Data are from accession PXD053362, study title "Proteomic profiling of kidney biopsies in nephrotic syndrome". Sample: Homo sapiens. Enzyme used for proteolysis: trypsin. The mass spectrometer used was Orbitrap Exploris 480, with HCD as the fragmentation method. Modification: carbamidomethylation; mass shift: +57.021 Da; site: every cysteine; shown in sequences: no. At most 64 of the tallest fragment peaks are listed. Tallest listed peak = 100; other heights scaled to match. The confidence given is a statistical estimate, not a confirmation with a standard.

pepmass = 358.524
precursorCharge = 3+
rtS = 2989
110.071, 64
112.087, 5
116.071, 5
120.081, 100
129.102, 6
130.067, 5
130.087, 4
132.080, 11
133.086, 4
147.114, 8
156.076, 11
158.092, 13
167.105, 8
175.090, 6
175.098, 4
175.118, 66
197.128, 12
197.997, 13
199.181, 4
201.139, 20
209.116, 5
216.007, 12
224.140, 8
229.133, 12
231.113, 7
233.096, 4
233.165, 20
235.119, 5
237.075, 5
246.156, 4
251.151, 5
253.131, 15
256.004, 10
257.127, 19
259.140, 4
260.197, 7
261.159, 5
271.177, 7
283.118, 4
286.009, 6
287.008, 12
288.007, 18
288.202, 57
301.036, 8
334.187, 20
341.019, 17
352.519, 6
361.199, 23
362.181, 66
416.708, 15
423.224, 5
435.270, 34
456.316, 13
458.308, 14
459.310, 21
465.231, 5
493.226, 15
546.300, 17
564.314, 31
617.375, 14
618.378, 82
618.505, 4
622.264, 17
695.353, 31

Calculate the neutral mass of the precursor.
Using (m/z − 1.00728) × 3, the mass is 1072.550 Da.

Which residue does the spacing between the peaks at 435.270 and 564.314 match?
That is a gap of 129.044, so it matches glutamate (E) (residue mass 129.043).

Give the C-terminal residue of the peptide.
Arginine (R).

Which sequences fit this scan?
QLHMEFLR
Posterior probability: 99%

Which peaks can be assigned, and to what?
imm(H) = 110.071, imm(R-NH3) = 112.087, imm(F) = 120.081, y1-NH3 = 158.092, y1 = 175.118, b2-H2O = 224.140, internal FL-CO = 233.165, internal LH = 251.151, internal FL = 261.159, y2-NH3 = 271.177, y2 = 288.202, precursor-H2O(3+) = 352.519, b3-H2O = 361.199, b3-NH3 = 362.181, y6(2+) = 416.708, y3 = 435.270, b4-NH3 = 493.226, y4-H2O = 546.300, y4 = 564.314, b5-NH3 = 622.264, y5 = 695.353

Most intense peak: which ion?
The peak at m/z 120.081 comes from imm(F), that is, the immonium ion of phenylalanine.